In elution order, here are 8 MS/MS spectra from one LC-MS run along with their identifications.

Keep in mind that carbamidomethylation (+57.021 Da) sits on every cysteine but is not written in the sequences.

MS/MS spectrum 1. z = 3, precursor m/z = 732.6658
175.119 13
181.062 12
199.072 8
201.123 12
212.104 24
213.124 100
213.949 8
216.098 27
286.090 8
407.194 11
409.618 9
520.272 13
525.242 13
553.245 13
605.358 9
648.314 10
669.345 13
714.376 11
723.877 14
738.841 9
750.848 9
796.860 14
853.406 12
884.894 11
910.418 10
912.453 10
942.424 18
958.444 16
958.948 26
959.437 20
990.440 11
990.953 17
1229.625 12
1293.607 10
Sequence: SQPNLDSCPFHDQPHLM(+15.99)R selected as M+1
Estimated probability: 0.90
Alternative assignments: -
Peak identities:
- b2, 216.098
- y16-CH4SO²⁺ 13C, 958.948
- y16-CH4SO²⁺, 958.444
- y5, 669.345
- y1, 175.119
- y8²⁺, 525.242
- y14²⁺, 884.894
- y16²⁺, 990.440
- y10, 1293.607
- y7, 912.453
- b2-NH3, 199.072

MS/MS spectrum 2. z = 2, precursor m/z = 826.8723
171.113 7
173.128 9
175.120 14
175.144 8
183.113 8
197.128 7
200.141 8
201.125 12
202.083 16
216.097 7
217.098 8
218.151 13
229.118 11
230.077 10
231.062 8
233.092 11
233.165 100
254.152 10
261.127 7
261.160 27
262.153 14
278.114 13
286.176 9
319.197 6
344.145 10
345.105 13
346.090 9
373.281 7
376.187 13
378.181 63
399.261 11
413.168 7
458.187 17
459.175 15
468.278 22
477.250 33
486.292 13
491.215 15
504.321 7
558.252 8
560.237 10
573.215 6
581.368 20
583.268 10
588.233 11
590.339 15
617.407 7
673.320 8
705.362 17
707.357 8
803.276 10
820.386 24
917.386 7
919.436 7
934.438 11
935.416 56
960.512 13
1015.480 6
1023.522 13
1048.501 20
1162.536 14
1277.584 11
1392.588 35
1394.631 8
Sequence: FLDDNIN(+0.98)DDIVCAK
Estimated probability: 0.98
Alternative assignments: -
Peak identities:
- a2, 233.165
- y3, 378.181
- y8, 935.416
- y12, 1392.588
- y4, 477.250
- b2, 261.160
- y7, 820.386
- y9, 1048.501
- internal LDDN, 458.187
- y6, 705.362
- internal DN-CO, 202.083
- y5, 590.339
- b4, 491.215
- internal IN(+0.98)DD, 459.175
- y10, 1162.536
- internal DDN, 345.105
- y2, 218.151
- b3, 376.187
- y2-NH3, 201.125
- b5-NH3, 588.233
- internal LD, 229.118
- internal DN, 230.077
- internal LDD, 344.145
- internal N(+0.98)DD, 346.090
- internal DD, 231.062
- y2-H2O, 200.141

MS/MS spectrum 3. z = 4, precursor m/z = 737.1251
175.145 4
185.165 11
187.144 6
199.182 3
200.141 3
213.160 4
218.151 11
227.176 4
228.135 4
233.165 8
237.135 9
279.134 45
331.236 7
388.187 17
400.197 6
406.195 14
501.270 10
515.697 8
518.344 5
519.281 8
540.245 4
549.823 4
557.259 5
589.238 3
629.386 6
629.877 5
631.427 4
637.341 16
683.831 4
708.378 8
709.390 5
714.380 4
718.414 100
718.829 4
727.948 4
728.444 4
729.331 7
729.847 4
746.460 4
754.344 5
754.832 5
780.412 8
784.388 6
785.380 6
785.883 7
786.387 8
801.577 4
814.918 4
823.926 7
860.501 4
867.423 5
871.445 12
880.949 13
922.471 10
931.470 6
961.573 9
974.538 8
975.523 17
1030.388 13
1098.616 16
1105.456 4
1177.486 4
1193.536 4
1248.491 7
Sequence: VHYPKLEVSEDCLYLNIYAPAHANK selected as M+1
Estimated probability: 0.90
Alternative assignments: -
Peak identities:
- y6, 637.341
- y8, 871.445
- b2, 237.135
- b13²⁺ 13C, 786.387
- y7, 708.378
- b13²⁺, 785.883
- b3, 400.197
- b14²⁺, 867.423

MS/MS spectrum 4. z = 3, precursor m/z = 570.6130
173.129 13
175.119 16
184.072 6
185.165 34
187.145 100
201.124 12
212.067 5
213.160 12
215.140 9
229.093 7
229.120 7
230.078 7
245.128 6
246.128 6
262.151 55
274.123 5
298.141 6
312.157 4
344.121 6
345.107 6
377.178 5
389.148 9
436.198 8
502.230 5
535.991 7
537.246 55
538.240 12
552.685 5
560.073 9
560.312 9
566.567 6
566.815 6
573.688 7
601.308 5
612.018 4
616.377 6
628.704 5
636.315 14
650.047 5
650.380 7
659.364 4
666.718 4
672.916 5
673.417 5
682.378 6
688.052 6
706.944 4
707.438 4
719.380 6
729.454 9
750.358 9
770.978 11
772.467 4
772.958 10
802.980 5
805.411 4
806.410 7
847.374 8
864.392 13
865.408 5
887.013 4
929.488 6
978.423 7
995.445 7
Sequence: LVVECIMNNVTCTR selected as M+1
Estimated probability: 0.99
Alternative assignments: -
Peak identities:
- y4, 537.246
- a2, 185.165
- y1, 175.119
- y5, 636.315
- b2, 213.160
- internal VEC, 389.148
- y6, 750.358
- y3, 436.198
- y7-NH3, 847.374
- y8-NH3, 978.423
- y8, 995.445
- b5, 601.308
- internal VECI, 502.230

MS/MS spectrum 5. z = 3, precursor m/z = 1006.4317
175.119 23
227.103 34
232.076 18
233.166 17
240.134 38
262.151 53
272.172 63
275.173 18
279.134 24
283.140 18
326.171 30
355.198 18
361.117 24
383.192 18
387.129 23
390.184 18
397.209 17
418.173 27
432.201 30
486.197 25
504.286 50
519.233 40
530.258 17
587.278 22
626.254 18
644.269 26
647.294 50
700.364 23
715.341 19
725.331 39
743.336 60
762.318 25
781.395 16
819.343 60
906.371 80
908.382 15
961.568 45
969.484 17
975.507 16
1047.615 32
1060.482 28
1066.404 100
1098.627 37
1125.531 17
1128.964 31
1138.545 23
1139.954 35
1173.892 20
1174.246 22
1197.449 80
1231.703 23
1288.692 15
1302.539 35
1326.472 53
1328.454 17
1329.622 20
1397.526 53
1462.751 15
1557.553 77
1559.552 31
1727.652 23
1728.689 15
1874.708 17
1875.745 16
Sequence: ASVCPEVP(+15.99)EGVFGICAEMCSGDQSCPR selected as M+2
Estimated probability: 0.90
Alternative assignments: -
Peak identities:
- y9, 1066.404
- y8, 906.371
- y10, 1197.449
- y13, 1557.553
- y2, 272.172
- b7, 743.336
- y7, 819.343
- y11, 1326.472
- y12, 1397.526
- y5, 647.294
- y4, 519.233
- b7-H2O, 725.331
- b3-H2O, 240.134
- internal PE, 227.103
- internal PEV, 326.171
- y3, 432.201
- b4, 418.173
- b6, 644.269
- internal VCPE, 486.197
- y6, 762.318
- internal CAE, 361.117
- y1, 175.119
- y15, 1727.652
- internal CPE, 387.129
- a7, 715.341
- internal CA, 232.076
- b6-H2O, 626.254
- y16, 1874.708

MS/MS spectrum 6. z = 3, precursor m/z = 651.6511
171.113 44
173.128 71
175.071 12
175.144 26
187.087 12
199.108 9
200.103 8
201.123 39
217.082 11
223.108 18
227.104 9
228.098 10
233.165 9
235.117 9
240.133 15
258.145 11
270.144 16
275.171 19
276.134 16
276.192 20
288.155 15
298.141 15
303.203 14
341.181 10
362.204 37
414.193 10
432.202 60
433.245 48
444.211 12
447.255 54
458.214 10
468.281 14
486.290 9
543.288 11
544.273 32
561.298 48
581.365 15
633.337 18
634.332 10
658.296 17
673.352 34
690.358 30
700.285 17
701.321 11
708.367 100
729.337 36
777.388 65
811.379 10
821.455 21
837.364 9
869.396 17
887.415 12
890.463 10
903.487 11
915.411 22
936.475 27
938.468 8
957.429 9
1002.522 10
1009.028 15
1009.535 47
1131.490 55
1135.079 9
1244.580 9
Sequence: FFHPEAWTDLFQASGAK selected as M+1
Estimated probability: 0.99
Alternative assignments: -
Peak identities:
- y7, 708.367
- b3, 432.202
- b9, 1131.490
- y5, 433.245
- y6, 561.298
- y2-NH3, 201.123
- y4, 362.204
- b6, 729.337
- y6-NH3, 544.273
- y7-H2O, 690.358
- y9, 936.475
- b7, 915.411
- y8, 821.455
- y3, 275.171
- b5, 658.296
- internal FQ, 276.134
- internal PEA, 298.141
- a7, 887.415
- y6-H2O, 543.288
- y3-NH3, 258.145
- internal TD, 217.082
- b7²⁺, 458.214
- b3-H2O, 414.193
- b10, 1244.580
- internal PE, 227.104
- internal HP, 235.117
- internal PE-CO, 199.108
- internal QA, 200.103

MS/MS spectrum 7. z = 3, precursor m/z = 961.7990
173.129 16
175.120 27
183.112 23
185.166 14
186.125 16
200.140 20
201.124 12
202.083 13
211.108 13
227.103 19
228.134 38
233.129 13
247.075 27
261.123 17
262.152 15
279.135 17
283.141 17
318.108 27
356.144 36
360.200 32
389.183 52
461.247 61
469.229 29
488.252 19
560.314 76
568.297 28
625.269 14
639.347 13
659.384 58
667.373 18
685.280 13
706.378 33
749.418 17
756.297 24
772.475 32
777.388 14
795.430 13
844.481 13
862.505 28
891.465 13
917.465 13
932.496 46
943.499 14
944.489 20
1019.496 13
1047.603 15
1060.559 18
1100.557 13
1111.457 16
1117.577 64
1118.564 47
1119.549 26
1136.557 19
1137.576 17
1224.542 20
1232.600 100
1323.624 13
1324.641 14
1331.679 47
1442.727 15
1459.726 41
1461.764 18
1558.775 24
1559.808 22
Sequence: MDAYGFAPEELVVQVDGQCLVVTGQR selected as M+2
Estimated probability: 0.98
Alternative assignments: -
Peak identities:
- y11, 1232.600
- y5, 560.314
- y10, 1117.577
- y4, 461.247
- y6, 659.384
- y12, 1331.679
- y8, 932.496
- y13, 1459.726
- internal VQ, 228.134
- internal PEE, 356.144
- y3, 360.200
- y7, 772.475
- internal PEEL, 469.229
- internal PEELV, 568.297
- b3, 318.108
- b2, 247.075
- y1, 175.120
- y14, 1558.775
- b7, 756.297
- internal VT-H2O, 183.112
- internal VQ-CO, 200.140
- b11, 1224.542
- internal PE, 227.103
- y9, 1060.559
- b10, 1111.457
- internal VT-CO, 173.129
- y13-NH3, 1442.727
- y10-NH3, 1100.557
- internal VT, 201.124

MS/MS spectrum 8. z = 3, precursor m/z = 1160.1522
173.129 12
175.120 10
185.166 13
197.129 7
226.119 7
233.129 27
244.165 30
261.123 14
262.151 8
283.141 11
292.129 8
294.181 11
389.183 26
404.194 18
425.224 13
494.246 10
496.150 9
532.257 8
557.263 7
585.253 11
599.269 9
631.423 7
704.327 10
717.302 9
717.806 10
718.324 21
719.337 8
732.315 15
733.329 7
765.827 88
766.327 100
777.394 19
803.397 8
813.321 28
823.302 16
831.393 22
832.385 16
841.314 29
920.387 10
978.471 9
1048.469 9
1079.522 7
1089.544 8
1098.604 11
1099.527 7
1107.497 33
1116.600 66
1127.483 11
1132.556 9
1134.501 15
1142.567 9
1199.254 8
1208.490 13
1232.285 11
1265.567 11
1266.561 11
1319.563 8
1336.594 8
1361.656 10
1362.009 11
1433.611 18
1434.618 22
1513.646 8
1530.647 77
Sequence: YGDCPFTPPVMCFVFEPPQCQSDWQCPK selected as M+1
Estimated probability: 0.90
Alternative assignments: -
Peak identities:
- y12²⁺ 13C, 766.327
- y12²⁺, 765.827
- y12, 1530.647
- y2, 244.165
- b7, 841.314
- a7, 813.321
- y23-NH3²⁺, 1434.618
- y5, 718.324
- y3, 404.194
- y11, 1433.611
- b7-H2O, 823.302
- b10, 1134.501
- internal PPVM, 425.224
- y9, 1208.490
- internal PPV, 294.181
- internal PPVMC, 585.253
- y7, 920.387
- y11²⁺ 13C, 717.806
- y8, 1048.469
- b4, 496.150
- y11²⁺, 717.302
- y4, 532.257
- y12-NH3, 1513.646

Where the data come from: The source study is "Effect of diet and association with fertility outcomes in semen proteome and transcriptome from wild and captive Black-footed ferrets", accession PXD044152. Derived from Mustela nigripes. Semen pellets lysed in RIPA buffer with protease/phosphatase inhibitors; S-Trap tryptic digestion; C18 nanoLC (60 min) on Orbitrap Exploris 480, data-dependent top-30 HCD acquisition; label-free quantification with MSFragger/IonQuant. Conditions of this sample: material: semen (pooled by diet group); method: C18 nanoLC 60 min, Orbitrap Exploris 480, data-dependent acquisition. Proteins were cut into peptides with trypsin.